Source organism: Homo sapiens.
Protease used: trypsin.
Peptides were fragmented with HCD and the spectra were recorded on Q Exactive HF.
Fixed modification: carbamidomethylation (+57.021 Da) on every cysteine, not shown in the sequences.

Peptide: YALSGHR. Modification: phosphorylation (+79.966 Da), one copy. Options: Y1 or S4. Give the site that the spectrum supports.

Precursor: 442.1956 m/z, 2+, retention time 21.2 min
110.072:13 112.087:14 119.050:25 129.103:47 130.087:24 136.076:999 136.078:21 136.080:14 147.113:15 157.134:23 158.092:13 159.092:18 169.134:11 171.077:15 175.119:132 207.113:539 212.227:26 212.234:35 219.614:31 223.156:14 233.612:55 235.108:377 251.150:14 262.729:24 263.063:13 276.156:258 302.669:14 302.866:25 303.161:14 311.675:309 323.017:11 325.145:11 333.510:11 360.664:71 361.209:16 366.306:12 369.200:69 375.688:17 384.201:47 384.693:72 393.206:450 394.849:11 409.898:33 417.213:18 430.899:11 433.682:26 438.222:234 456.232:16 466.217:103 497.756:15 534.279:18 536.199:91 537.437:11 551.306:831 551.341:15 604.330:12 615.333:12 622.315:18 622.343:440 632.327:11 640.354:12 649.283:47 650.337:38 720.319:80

The site is S4, that is, YALS[Phospho]GHR. b2 at 235.108, y4 at 536.199 and y6 at 720.319 can be explained by S4 but not by Y1.

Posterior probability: 99%
Matched peaks: 110.072 = H immonium, 112.087 = R-NH3 immonium, 136.076 = Y immonium, 158.092 = y1-NH3, 175.119 = y1, 207.113 = a2, 219.614 = y4-H3PO4++, 235.108 = b2, 276.156 = y5-H3PO4++, 311.675 = y6-H3PO4++, 325.145 = y5++, 360.664 = y6++, 369.200 = y3, 393.206 = precursor-H3PO4++, 417.213 = b4-H3PO4, 433.682 = precursor-NH3++, 438.222 = y4-H3PO4, 536.199 = y4, 551.306 = y5-H3PO4, 622.343 = y6-H3PO4, 649.283 = y5, 720.319 = y6